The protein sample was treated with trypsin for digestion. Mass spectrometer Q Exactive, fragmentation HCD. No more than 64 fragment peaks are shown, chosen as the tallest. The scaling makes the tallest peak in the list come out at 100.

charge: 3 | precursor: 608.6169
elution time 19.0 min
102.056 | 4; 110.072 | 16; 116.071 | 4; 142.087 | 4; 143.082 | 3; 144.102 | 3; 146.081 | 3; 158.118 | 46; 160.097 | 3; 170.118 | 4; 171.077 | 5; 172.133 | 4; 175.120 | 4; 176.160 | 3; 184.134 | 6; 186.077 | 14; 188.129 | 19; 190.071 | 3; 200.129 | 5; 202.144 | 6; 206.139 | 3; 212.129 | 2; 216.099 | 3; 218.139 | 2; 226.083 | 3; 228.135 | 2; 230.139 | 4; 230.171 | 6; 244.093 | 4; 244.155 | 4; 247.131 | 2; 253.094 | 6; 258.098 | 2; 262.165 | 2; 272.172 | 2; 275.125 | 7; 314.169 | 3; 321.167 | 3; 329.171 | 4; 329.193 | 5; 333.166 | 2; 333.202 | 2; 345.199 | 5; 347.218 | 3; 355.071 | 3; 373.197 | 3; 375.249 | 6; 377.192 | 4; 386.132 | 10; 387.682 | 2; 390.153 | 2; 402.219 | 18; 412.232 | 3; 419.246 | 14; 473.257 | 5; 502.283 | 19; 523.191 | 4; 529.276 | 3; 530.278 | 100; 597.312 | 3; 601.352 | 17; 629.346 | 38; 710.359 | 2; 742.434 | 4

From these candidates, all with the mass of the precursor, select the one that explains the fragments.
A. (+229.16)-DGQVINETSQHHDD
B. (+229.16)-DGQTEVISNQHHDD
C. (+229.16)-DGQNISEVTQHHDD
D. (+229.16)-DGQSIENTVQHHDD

A

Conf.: firm, 99%
Peak assignments:
102.056	Imm-E
110.072	Imm-H
216.099	SQ internal
226.083	NE-H2O internal
228.135	QV internal
230.171	intact tag
244.093	NE internal
247.131	HH-CO internal
253.094	y(4)-H2O 2+
275.125	HH internal
345.199	b(1)
386.132	y(3)
390.153	HHD internal
402.219	b(2)
502.283	a(3)
523.191	y(4)
530.278	b(3)
601.352	a(4)
629.346	b(4)
742.434	b(5)